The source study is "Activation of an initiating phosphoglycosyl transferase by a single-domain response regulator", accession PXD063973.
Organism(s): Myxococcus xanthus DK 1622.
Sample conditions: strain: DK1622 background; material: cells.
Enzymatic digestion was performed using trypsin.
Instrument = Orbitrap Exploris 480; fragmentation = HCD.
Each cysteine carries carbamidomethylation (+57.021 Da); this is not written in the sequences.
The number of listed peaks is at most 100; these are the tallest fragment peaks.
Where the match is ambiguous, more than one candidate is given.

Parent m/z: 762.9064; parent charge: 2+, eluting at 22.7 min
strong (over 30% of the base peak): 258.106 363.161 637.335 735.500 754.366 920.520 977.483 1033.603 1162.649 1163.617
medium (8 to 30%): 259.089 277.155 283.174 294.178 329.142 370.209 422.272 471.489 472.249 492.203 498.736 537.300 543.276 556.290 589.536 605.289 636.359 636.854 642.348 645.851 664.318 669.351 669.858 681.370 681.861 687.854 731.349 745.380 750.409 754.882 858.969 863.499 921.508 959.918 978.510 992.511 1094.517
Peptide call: YAQELGLNVDKFK
Certainty: 99%
Formula: C70H109N17O21 | Theoretical neutral mass: 1523.7984 Da | Error: -0.1 ppm | Matched intensity: 50% | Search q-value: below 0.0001 | From protein: DSBA-like thioredoxin domain protein (MXAN_3206, Q1D7G6) | Location: 474-486 | Taxon: Myxococcus xanthus | Stretches of unproven order: F12-K13
Matched peaks: 920.52 -> y8, 1033.60 -> y9, 1162.65 -> y10, 363.16 -> b3, 637.34 -> y11-NH3²⁺, 258.11 -> internal QE, 645.85 -> y11²⁺, 492.20 -> b4, 750.41 -> y6, 636.85 -> y11-H2O²⁺, 681.37 -> y12²⁺, 422.27 -> y3, 605.29 -> b5, 294.18 -> y2, 863.50 -> y7, 329.14 -> internal AQE, 537.30 -> y4, 277.16 -> y2-NH3, 636.36 -> y5